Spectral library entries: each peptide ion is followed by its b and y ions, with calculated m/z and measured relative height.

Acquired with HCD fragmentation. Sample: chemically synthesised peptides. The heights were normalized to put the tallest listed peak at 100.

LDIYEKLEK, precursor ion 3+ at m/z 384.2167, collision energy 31
147.113 ... 23 (y1)
229.118 ... 28 (b2)
276.155 ... 15 (y2)
342.202 ... 1 (b3)
389.239 ... 32 (y3)
405.224 ... 30 (y6 2+)
461.766 ... 7 (y7 2+)
517.334 ... 32 (y4)
519.279 ... 7 (y8 2+)
646.377 ... 42 (y5)
762.403 ... 3 (b6)
809.440 ... 100 (y6)

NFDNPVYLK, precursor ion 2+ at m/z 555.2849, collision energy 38
147.113 ... 62 (y1)
260.197 ... 49 (y2)
262.119 ... 30 (b2)
310.194 ... 4 (y5 2+)
377.146 ... 19 (b3)
423.260 ... 100 (y3)
491.188 ... 4 (b4)
522.329 ... 11 (y4)
619.381 ... 82 (y5)
733.424 ... 26 (y6)
848.451 ... 38 (y7)
995.520 ... 5 (y8)

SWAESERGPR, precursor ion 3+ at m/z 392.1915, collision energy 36
175.119 ... 12 (y1)
243.151 ... 19 (y4 2+)
272.172 ... 6 (y2)
274.119 ... 10 (b2)
307.672 ... 3 (y5 2+)
329.193 ... 21 (y3)
351.188 ... 29 (y6 2+)
415.709 ... 12 (y7 2+)
451.228 ... 100 (y8 2+)
544.268 ... 6 (y9 2+)
701.369 ... 3 (y6)
901.449 ... 1 (y8)

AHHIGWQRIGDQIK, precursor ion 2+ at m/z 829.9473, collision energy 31
147.113 ... 5 (y1)
209.103 ... 47 (b2)
260.197 ... 4 (y2)
346.162 ... 63 (b3)
388.255 ... 14 (y3)
459.246 ... 24 (b4)
503.282 ... 3 (y4)
516.268 ... 6 (b5)
560.304 ... 8 (y5)
600.828 ... 3 (y10 2+)
636.323 ... 6 (b11 2+)
657.370 ... 5 (y11 2+)
673.388 ... 5 (y6)
700.353 ... 32 (b12 2+)
702.347 ... 6 (b6)
725.899 ... 100 (y12 2+)
756.895 ... 23 (b13 2+)
794.429 ... 14 (y13 2+)
829.489 ... 6 (y7)
957.548 ... 6 (y8)
986.507 ... 4 (b8)
1099.591 ... 2 (b9)
1143.627 ... 8 (y9)
1200.648 ... 67 (y10)
1271.639 ... 16 (b11)
1313.732 ... 42 (y11)
1450.791 ... 20 (y12)

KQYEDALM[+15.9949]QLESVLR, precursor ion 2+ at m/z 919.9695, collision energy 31
175.119 ... 70 (y1)
257.161 ... 66 (b2)
288.203 ... 36 (y2)
387.271 ... 21 (y3)
420.224 ... 46 (b3)
474.303 ... 99 (y4)
549.267 ... 35 (b4)
603.346 ... 85 (y5)
664.294 ... 86 (b5)
716.430 ... 70 (y6)
735.331 ... 37 (b6)
844.489 ... 93 (y7)
848.415 ... 54 (b7)
855.922 ... 17 (y14 2+)
991.524 ... 100 (y8)
995.450 ... 6 (b8)
1104.608 ... 62 (y9)
1175.645 ... 74 (y10)
1236.593 ... 6 (b10)
1290.672 ... 70 (y11)
1365.635 ... 6 (b11)
1419.715 ... 46 (y12)
1582.778 ... 62 (y13)
1710.837 ... 7 (y14)